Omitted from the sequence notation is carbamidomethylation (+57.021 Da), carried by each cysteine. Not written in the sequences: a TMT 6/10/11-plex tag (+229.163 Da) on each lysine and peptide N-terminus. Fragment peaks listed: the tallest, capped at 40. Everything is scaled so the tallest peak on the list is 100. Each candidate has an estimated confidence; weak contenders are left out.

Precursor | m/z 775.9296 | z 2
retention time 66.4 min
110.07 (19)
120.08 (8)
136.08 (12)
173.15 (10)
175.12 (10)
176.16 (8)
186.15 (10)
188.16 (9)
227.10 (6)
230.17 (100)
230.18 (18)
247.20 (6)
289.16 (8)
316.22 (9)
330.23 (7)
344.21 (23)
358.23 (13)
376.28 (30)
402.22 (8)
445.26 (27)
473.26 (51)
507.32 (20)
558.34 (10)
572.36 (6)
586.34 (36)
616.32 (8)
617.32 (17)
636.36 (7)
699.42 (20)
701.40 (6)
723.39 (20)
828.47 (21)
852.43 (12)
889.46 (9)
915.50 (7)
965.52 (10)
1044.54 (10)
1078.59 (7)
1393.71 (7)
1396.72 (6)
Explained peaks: 376.28 y1; 507.32 y2; 636.36 y3; 723.39 y4; 852.43 y5; 965.52 y6; 344.21 b1; 473.26 b2; 586.34 b3; 699.42 b4; 828.47 b5; 915.50 b6; 1044.54 b7; 316.22 a1; 445.26 a2; 558.34 a3; 230.17 cleaved tag
Best candidate: NELLESEMK, probability 0.99
Modified residues: only the fixed ones
Chemical formula: C61[13C]8H117N13[15N]2O22S
Calculated mass: 1549.8427 Da
Intensity explained: 65%
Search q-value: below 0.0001
Source protein: Golgin subfamily B member 1 (GOLGB1, Q14789)
Position in protein: 1951-1959
Taxon: Homo sapiens
Observed mass: 1549.845 Da

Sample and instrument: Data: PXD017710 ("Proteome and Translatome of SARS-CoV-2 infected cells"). Source species: Homo sapiens. Protease used: trypsin. The instrument in this experiment was Q Exactive HF; ions were fragmented by HCD.